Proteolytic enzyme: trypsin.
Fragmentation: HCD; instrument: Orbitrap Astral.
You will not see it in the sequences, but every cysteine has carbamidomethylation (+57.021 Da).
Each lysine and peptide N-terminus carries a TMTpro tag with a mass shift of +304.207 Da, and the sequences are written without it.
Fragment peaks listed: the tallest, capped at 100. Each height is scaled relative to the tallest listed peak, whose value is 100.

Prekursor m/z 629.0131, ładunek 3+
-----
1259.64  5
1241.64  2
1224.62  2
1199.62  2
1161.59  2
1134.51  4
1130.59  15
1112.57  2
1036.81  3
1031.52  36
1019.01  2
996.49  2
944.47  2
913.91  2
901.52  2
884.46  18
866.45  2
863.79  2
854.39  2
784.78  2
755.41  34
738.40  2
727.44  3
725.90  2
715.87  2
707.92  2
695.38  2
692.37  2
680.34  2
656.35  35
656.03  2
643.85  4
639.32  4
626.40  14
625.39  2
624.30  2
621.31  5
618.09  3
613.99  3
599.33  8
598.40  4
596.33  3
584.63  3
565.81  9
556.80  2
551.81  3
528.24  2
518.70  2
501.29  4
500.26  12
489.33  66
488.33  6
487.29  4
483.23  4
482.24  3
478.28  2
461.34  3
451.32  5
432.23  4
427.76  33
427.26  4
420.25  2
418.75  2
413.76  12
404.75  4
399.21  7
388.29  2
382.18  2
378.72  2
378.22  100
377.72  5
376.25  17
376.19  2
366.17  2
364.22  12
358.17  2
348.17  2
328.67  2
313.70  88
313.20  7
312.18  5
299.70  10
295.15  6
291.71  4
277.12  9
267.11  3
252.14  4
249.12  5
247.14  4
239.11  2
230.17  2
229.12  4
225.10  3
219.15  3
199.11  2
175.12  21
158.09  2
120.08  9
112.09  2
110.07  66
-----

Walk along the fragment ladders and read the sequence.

From precursor m/z 629.0131 and charge 3+, the neutral mass comes to 1884.017 Da.

y ions: C-terminus first, starting mass water plus a proton (19.018):
y1 175.12: +156.10 = R
y2 312.18: +137.06 = H
y3 399.21: +87.03 = S
y4 500.26: +101.05 = T
y5 599.33: +99.07 = V
y6 656.35: +57.02 = G
y7 755.41: +99.06 = V
y8 884.46: +129.05 = E
y9 1031.52: +147.06 = F
y11 1259.64: +228.12 = a mass that would fit D + L/I, or E + V
Interval from the last y ion to the full peptide (MH+): 625.38 = an unread stretch

b series, read from the N-terminus, starting from a proton (1.007):
b1 376.25: +375.24 = A with the terminal +304.21
b2 489.33: +113.08 = L/I
b3 626.40: +137.07 = H

Putting the steps together: ALH(228.12 Da)FEVGVTSHR. This is not a full sequence. Each L may be isoleucine.

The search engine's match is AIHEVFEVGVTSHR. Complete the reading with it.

- EV: calculated 228.111, observed 228.12
The whole peptide comes to 1884.018 Da, against 1884.017 measured.

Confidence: 99%
Ions assigned:
y1: 175.12
y2: 312.18
y3: 399.21
y4: 500.26
y5: 599.33
y6: 656.35
y6(2+): 328.67
y7: 755.41
y8: 884.46
y9: 1031.52
y11: 1259.64
b1: 376.25
b2: 489.33
b3: 626.40
b3(2+): 313.70
b4(2+): 378.22
b5(2+): 427.76
b6(2+): 501.29
b7(2+): 565.81
b9(2+): 643.85
y1-17: 158.09
y2-17: 295.15
y3-17: 382.18
y4-17: 483.23
y6-17: 639.32
y7-17: 738.40
y8-18: 866.45
b5-18(2+): 418.75
b7-18(2+): 556.80
a2: 461.34
a3: 598.40
internal VF-28: 219.15
internal SH: 225.10
internal EV: 229.12
internal HE-28: 239.11
internal VF: 247.14
internal FE-28: 249.12
internal HE: 267.11
internal FE: 277.12
internal HEV-18: 348.17
internal HEV: 366.17
internal EVF: 376.19
imm H: 110.07
imm R-17: 112.09
imm F: 120.08